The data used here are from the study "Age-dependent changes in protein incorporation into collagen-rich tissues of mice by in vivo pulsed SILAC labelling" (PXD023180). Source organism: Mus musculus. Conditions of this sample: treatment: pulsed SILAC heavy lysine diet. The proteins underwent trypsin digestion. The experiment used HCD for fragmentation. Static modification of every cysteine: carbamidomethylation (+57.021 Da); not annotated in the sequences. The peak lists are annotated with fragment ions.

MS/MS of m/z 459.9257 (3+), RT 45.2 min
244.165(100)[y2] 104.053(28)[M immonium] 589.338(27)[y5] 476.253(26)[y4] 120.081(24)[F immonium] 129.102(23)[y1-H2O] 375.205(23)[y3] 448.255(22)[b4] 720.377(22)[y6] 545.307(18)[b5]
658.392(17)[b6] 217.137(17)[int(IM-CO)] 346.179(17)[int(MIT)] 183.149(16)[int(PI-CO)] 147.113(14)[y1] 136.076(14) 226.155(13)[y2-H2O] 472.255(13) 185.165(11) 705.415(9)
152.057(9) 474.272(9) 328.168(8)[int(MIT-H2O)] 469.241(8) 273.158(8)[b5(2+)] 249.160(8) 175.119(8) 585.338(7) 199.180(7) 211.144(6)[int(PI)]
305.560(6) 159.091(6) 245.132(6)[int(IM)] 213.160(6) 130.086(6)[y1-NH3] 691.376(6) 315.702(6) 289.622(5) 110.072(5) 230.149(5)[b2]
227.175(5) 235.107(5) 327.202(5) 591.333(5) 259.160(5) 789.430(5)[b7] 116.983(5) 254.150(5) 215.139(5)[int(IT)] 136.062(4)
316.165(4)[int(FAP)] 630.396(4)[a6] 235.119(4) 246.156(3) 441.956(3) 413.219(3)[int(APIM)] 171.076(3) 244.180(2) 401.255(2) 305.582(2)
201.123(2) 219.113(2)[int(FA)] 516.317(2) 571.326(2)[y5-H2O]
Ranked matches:
* TKFAPIMITMPK, very strong, 99%
Formula: C64H108N14O15S2; Theoretical neutral mass: 1376.7560 Da; Matched intensity: 70%; Cleavages seen: 9 of 11; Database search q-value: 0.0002; Protein match: Cartilage intermediate layer protein 1 (Cilp, Q66K08); Position in protein: 280-291; Measured neutral mass: 1376.755 Da; Order taken from the database: T1-K2, F3-A4